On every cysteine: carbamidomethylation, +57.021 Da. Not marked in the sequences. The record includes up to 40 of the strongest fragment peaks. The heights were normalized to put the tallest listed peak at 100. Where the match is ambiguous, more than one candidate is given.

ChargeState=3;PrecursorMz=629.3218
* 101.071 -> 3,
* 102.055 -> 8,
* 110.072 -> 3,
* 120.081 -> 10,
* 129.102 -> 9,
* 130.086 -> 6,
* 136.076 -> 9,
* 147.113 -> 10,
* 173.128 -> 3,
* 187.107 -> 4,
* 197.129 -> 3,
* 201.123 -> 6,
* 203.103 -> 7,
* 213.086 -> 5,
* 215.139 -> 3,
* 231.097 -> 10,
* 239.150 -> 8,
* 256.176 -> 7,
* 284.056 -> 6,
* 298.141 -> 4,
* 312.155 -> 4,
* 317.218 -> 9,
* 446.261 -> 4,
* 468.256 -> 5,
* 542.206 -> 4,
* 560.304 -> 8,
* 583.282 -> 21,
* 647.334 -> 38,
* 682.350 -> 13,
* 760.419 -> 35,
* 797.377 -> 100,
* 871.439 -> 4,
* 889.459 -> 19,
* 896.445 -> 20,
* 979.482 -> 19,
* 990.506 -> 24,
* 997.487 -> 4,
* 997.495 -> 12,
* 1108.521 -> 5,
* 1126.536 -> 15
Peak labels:
  147.113 y1 +K
  317.218 y3 +GL
  446.261 y4 +E
  560.304 y5 +N
  647.334 y6 +S
  760.419 y7 +L
  889.459 y8 +E
  990.506 y9 +T
  256.176 b2 +VR
  468.256 b4 +PD
  583.282 b5 +D
  682.350 b6 +V
  797.377 b7 +D
  896.445 b8 +V
  997.495 b9 +T
  1126.536 b10 +E
  129.102 y1-H2O
  130.086 y1-NH3
  239.150 b2-NH3
  120.081 b2-NH3++
  979.482 b9-H2O
  1108.521 b10-H2O
  173.128 int VT-CO
  201.123 int VT
  203.103 int TE-CO
  213.086 int PD
  231.097 int TE
  542.206 int PDDVD
  102.055 imm(E)
Top hit: VRPDDVDVTELSNEGLK, probability 99%
Modified residues: none
Calculated mass: 1884.9429 Da
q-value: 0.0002
Species: Danio rerio
Precursor neutral mass: 1884.944 Da
Residues whose order the peaks leave open: V1-R2, P3-D4, G15-L16

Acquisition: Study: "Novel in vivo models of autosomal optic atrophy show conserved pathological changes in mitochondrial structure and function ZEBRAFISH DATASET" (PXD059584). The sample derives from Danio rerio. Sample details: material: larval heads. Proteins were cut into peptides with trypsin. These spectra were measured on Q Exactive. Fragment peaks have been charge-reduced to 1+ wherever their charge could be determined.